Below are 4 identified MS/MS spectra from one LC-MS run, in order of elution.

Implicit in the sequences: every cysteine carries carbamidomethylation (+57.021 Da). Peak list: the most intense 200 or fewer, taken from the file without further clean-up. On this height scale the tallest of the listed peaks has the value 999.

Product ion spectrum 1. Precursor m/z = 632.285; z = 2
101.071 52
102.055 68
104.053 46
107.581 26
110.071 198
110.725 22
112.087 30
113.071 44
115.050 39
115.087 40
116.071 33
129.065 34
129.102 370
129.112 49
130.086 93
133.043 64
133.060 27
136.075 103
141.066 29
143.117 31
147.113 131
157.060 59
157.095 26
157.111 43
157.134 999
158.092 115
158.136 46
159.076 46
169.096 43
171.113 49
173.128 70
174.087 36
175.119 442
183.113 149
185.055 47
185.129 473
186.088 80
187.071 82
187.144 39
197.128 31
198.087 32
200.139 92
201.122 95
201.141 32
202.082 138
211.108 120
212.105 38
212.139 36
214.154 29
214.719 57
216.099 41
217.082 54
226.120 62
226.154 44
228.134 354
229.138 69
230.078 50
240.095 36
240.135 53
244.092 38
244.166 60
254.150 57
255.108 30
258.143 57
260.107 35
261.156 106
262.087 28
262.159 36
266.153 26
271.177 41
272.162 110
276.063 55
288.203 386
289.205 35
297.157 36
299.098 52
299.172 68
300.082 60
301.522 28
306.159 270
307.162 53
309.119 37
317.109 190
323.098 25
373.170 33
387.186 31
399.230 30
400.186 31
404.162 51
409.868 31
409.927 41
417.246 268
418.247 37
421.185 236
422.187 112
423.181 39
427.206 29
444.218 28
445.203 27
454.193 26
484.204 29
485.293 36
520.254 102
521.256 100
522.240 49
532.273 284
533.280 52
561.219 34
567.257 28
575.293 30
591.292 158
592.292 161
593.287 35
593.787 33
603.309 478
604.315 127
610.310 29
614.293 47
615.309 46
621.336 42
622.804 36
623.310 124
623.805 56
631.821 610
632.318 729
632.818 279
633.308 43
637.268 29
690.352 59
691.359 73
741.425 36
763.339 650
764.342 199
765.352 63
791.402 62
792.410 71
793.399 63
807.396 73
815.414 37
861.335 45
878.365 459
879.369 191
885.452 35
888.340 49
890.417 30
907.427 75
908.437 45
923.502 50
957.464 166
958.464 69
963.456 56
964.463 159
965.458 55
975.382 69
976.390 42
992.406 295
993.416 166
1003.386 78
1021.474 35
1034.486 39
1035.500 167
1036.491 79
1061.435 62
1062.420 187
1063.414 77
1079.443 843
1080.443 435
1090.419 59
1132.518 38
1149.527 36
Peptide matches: {"ALSNDCADEIR": "99%"}
PTMs: only the fixed ones
Explained intensity: 50%
What each peak is:
mz,ion
175.12,y1
288.20,y2
417.25,y3
532.27,y4
603.31,y5
763.34,y6
878.37,y7
992.41,y8
1079.44,y9
185.13,b2
272.16,b3
158.09,y1-NH3
271.18,y2-NH3
373.17,y6-H2O++
861.34,y7-NH3
975.38,y8-NH3
1061.44,y9-H2O
1062.42,y9-NH3
254.15,b3-H2O
484.20,b5-NH3
157.13,a2
244.17,a3
159.08,internal AD-CO
173.13,internal LS-CO
174.09,internal SN-CO
183.11,internal LS-H2O
187.07,internal AD
201.12,internal LS
202.08,internal SN
230.08,internal ND
276.06,internal DC
299.10,internal SND-H2O
317.11,internal SND
102.06,immonium E
112.09,immonium R-NH3
129.11,immonium R
133.04,immonium C(cam)
158.14,a2 13C
289.21,y2 13C
418.25,y3 13C
533.28,y4 13C
604.32,y5 13C
764.34,y6 13C
765.35,y6 13C2
879.37,y7 13C
976.39,y8-NH3 13C
993.42,y8 13C
1063.41,y9-NH3 13C
1080.44,y9 13C

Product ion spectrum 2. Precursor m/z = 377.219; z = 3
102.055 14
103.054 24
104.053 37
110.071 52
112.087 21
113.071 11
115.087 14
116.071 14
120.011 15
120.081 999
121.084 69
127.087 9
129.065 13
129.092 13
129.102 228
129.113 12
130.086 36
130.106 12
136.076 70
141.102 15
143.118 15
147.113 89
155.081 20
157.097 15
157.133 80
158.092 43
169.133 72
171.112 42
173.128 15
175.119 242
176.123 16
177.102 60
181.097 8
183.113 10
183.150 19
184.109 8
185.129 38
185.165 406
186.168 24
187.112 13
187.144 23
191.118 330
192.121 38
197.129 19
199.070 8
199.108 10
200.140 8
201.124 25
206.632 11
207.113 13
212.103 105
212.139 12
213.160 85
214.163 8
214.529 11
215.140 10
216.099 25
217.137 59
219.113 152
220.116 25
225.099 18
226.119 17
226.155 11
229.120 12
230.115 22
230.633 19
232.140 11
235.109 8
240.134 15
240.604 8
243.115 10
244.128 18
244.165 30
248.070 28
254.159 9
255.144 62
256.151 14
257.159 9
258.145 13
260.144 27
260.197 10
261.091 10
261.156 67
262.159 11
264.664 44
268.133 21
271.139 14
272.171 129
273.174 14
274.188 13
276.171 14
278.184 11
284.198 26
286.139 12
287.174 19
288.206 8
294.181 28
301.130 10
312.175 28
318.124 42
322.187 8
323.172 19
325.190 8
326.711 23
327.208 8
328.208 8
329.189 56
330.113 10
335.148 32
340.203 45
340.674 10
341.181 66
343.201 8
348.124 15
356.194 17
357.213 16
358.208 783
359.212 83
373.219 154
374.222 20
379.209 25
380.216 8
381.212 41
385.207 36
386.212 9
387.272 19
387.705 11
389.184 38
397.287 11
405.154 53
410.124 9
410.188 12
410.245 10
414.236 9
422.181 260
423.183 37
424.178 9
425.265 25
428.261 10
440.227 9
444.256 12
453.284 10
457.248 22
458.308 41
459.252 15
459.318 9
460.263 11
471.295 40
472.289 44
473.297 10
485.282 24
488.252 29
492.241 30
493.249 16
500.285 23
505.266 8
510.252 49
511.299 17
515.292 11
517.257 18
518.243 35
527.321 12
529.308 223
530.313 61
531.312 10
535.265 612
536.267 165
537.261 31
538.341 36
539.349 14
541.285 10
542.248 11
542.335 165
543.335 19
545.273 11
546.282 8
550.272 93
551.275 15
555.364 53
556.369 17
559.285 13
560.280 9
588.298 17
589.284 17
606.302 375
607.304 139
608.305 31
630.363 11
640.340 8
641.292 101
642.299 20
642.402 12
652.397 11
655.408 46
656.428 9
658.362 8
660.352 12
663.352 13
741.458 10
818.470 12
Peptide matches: {"MKEVLGVTPR": "90%"}
PTMs: none
Explained intensity: 14%
What each peak is:
mz,ion
175.12,y1
272.17,y2
373.22,y3
187.11,y3++
472.29,y4
529.31,y5
741.46,y7
260.14,b2
389.18,b3
488.25,b4
658.36,b6
158.09,y1-NH3
254.16,y2-H2O
255.14,y2-NH3
356.19,y3-NH3
511.30,y5-H2O
243.12,b2-NH3
630.36,a6
102.06,immonium E
104.05,immonium M
112.09,immonium R-NH3
129.11,immonium R
176.12,y1 13C
256.15,y2-NH3 13C
273.17,y2 13C
374.22,y3 13C
473.30,y4 13C
530.31,y5 13C
531.31,y5 13C2

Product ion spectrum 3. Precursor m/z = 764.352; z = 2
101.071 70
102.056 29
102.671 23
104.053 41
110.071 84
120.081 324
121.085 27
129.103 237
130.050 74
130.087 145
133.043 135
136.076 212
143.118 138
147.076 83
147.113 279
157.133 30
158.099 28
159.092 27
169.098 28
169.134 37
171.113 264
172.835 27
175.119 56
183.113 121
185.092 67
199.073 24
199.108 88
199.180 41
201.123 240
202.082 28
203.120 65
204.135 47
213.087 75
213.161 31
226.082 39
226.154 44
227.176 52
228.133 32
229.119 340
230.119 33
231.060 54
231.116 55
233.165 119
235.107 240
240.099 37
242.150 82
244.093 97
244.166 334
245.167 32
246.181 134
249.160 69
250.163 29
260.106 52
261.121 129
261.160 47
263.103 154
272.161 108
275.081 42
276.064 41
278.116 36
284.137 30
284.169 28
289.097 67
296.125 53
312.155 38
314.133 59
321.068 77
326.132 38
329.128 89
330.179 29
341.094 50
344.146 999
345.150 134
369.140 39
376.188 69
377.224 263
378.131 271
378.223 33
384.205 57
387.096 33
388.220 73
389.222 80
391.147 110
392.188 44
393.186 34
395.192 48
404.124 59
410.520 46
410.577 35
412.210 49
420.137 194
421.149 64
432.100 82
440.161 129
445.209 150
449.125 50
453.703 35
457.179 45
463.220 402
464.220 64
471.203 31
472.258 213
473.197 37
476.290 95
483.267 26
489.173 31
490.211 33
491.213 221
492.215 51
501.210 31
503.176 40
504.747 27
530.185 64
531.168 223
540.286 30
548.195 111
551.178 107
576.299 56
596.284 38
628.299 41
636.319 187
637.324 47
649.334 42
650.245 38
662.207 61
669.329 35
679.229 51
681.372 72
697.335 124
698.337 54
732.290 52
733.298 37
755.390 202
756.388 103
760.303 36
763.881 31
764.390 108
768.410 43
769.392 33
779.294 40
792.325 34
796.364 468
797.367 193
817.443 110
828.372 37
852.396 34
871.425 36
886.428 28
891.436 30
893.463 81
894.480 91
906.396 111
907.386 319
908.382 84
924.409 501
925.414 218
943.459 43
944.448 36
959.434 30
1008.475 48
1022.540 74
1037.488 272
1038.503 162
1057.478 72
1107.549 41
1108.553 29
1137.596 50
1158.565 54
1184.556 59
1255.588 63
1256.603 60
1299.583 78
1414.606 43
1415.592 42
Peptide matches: {"LDDFIQCCVMVK": "99%"}
PTMs: only the fixed ones
Explained intensity: 47%
What each peak is:
mz,ion
147.11,y1
246.18,y2
377.22,y3
476.29,y4
636.32,y5
796.36,y6
924.41,y7
1037.49,y8
1184.56,y9
1299.58,y10
1414.61,y11
229.12,b2
344.15,b3
491.21,b4
129.10,y1-H2O
130.09,y1-NH3
907.39,y7-NH3
326.13,b3-H2O
473.20,b4-H2O
201.12,a2
463.22,a4
376.19,internal DFI
378.13,internal DDF
391.15,internal CVM
420.14,internal CCV
449.13,internal QCC
490.21,internal CVMV
548.20,internal QCCV
551.18,internal CCVM
101.07,immonium Q
104.05,immonium M
120.08,immonium F
133.04,immonium C(cam)
121.09,immonium F 13C
345.15,b3 13C
464.22,a4 13C
492.22,b4 13C
637.32,y5 13C
797.37,y6 13C
908.38,y7-NH3 13C
925.41,y7 13C

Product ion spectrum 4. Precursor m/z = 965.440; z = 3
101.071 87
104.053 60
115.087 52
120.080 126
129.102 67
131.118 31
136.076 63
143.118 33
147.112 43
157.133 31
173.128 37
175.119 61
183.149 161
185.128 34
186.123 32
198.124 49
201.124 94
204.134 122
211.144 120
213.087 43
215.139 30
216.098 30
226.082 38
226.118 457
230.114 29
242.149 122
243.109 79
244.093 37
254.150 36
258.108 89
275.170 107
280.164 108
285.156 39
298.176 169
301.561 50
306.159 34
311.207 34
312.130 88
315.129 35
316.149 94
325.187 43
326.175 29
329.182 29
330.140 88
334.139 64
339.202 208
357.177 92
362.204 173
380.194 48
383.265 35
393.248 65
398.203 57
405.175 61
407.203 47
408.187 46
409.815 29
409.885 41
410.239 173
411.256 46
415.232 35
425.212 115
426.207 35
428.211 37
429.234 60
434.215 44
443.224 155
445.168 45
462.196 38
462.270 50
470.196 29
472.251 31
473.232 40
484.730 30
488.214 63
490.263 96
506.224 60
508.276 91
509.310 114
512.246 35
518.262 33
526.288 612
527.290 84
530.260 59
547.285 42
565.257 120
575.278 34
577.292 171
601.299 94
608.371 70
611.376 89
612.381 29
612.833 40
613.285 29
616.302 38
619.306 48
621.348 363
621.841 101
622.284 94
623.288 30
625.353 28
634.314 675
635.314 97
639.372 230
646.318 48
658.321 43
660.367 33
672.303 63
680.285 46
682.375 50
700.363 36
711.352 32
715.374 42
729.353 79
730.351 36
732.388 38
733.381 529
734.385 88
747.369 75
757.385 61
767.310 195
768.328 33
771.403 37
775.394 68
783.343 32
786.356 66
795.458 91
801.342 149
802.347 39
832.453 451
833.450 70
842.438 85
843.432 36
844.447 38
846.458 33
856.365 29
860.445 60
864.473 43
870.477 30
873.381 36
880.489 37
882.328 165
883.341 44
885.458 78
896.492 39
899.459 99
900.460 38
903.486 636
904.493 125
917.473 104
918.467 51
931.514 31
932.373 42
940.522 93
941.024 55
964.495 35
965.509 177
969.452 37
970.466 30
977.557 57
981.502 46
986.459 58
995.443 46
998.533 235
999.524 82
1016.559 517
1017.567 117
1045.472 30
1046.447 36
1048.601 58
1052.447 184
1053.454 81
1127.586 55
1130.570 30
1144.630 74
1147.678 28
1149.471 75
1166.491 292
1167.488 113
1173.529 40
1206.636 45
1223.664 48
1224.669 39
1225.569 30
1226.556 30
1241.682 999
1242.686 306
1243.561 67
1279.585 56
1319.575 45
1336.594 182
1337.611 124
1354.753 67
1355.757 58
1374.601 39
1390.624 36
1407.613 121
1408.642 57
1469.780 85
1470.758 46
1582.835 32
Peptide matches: {"QNAIPDM(+15.99)SIQEMIAGINGIDSDMQMR": "90%"}
PTMs: oxidation on M7
Explained intensity: 12%
What each peak is:
mz,ion
175.12,y1
306.16,y2
434.22,y3
565.26,y4
680.29,y5
767.31,y6
1052.45,y9
1166.49,y10
1279.59,y11
1336.59,y12
243.11,b2
873.38,b8
986.46,b9
1243.56,b11
1374.60,b12
1149.47,y10-NH3
1319.58,y12-NH3
226.08,b2-NH3
622.28,b6-NH3
768.33,b7-H2O
101.07,a1
104.05,immonium M
623.29,b6-NH3 13C
1053.45,y9 13C
1167.49,y10 13C

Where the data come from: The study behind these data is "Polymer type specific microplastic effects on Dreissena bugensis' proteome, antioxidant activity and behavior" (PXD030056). organism=Dreissena rostriformis bugensis. The sample: material: digestive gland. The proteins underwent trypsin digestion. Spectrometer: Q Exactive HF-X.